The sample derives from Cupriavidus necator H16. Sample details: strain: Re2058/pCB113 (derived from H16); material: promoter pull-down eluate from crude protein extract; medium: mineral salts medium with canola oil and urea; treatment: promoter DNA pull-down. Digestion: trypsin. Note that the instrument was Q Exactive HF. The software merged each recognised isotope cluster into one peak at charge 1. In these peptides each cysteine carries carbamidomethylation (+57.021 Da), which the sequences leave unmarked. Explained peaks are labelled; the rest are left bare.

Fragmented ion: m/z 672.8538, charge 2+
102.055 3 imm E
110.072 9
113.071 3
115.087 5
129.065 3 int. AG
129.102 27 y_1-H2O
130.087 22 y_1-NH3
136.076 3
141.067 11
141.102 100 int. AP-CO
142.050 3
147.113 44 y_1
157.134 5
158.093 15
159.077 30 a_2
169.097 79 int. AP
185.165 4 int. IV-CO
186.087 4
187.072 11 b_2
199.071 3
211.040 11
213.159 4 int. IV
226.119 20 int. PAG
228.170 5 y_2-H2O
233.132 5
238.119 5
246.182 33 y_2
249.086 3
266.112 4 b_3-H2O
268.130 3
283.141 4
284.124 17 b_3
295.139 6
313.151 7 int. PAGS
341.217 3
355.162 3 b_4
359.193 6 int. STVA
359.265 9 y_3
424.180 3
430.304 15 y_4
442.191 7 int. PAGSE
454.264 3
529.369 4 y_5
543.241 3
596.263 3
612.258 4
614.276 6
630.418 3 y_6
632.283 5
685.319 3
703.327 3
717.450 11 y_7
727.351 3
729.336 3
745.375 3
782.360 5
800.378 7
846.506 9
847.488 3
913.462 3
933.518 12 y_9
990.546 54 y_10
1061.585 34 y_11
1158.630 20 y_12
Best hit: N(deam)APAGSESTVAIVK (0.98)
Mass error: -0.2 ppm
Bond coverage: 11 of 13
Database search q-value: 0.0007
Protein match: Phasin (phaP1, Q0KBV4)
Residues: 122-135
Species: Cupriavidus necator
Residues the ladder does not order: N1-A2, S6-E7